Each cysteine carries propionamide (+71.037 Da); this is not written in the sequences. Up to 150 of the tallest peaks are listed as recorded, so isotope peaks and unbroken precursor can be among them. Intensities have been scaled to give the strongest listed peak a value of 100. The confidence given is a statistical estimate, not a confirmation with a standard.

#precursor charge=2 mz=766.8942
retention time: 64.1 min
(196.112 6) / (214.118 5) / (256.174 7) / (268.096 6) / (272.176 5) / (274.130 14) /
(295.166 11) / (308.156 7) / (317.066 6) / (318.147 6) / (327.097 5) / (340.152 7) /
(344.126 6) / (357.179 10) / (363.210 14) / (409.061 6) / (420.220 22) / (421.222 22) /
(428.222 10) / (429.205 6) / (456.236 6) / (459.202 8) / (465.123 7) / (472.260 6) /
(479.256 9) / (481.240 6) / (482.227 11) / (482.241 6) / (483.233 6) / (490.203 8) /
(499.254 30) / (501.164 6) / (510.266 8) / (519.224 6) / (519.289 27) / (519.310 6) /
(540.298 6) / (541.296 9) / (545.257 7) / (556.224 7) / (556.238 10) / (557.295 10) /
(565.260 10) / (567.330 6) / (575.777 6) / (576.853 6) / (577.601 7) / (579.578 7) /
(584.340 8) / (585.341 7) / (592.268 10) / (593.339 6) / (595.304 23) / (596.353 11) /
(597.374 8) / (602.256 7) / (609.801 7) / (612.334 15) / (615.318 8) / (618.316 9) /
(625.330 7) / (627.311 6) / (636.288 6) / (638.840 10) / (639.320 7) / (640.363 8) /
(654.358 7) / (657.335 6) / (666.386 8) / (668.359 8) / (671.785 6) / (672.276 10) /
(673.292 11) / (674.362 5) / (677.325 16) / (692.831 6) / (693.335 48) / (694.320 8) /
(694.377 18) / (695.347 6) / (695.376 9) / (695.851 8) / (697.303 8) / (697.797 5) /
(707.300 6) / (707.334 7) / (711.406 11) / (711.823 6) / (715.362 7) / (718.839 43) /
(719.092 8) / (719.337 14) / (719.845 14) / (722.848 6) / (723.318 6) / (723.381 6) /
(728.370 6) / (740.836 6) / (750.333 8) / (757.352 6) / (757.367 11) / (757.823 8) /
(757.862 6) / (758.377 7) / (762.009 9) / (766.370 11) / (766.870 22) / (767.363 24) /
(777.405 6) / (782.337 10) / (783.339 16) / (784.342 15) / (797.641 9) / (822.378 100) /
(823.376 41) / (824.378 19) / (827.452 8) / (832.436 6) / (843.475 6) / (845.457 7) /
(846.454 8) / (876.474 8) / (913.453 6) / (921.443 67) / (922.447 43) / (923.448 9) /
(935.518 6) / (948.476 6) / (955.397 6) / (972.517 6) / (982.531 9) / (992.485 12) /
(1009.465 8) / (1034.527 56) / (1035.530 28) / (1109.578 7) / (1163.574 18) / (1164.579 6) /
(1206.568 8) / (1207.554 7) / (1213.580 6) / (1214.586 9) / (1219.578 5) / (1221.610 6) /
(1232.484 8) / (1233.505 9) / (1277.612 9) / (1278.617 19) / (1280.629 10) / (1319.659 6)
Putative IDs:
  AALNELVECVGSTR, 99%
Modifications: only the fixed ones
Molecular formula: C63H109N19O23S
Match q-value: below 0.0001
Taxon: Homo sapiens
Observed mass: 1531.774 Da
Order not shown by the fragments: G11-R14
Assignments: 357.179 int(LNE) | 420.220 y4 | 481.240 b5-H2O | 482.227 b5-NH3 | 483.233 b5-NH3 13C | 499.254 b5 | 519.289 y5 | 584.340 a6 | 595.304 b6-NH3 | 612.334 b6 | 639.320 y11²⁺ | 693.335 y6 | 694.377 b7-NH3 | 695.376 b7-NH3 13C | 695.851 y12²⁺ | 711.406 b7 | 722.848 y13-NH3²⁺ | 822.378 y7 | 823.376 y7 13C | 824.378 y7 13C2 | 921.443 y8 | 922.447 y8 13C | 923.448 y8 13C2 | 1034.527 y9 | 1035.530 y9 13C | 1163.574 y10 | 1164.579 y10 13C | 1277.612 y11

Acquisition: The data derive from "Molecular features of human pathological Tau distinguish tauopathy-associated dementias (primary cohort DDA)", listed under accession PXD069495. organism=Homo sapiens. The sample: material: cerebral cortex; clinical group: chronic traumatic encephalopathy; extract: sarkosyl-insoluble fraction. For digestion, trypsin was used. Which instrument? timsTOF Pro.